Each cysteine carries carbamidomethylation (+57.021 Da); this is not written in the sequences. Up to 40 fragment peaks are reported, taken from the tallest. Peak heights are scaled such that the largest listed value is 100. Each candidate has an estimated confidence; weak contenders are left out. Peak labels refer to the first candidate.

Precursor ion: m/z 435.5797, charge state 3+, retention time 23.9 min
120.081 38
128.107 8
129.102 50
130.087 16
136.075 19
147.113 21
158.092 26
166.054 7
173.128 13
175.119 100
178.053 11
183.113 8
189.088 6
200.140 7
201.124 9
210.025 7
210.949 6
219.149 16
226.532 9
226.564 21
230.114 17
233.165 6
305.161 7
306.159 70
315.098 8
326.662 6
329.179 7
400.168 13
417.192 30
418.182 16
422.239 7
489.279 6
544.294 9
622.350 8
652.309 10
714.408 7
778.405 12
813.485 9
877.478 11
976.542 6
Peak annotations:
y_1 +K	147.113
y_3 +M[Oxidation]K	422.239
y_6 +NEI	778.405
y_7 +V	877.478
y_8 +V	976.542
b_2 +VT	201.124
b_3 +Q	329.179
y_1-H2O	129.102
y_1-NH3	130.087
y_6-CH4SO	714.408
y_9-NH3++	544.294
b_2-H2O	183.113
a_2	173.128
Call: VTQVVNEIM[Oxidation]KK (99%)
Modified residues: oxidation on M9 | Molecular formula: C56H101N15O18S | Theoretical neutral mass: 1303.7170 Da | Explained intensity: 26% | Protein: RND transporter (CBS1_00335, A0ABX5QPI9) | Position in protein: 498-508 | Species: Fervidobacterium changbaicum | Residues the ladder does not order: V1-T2, N6-I8, M9-K10

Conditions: The sample derives from Fervidobacterium changbaicum. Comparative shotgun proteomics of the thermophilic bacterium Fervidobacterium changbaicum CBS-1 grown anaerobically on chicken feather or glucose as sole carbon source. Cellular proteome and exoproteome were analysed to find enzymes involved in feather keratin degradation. The sample: strain: CBS-1; genome: CP026721. Protein digestion was performed with trypsin. The peptides were measured on Orbitrap Exploris 480.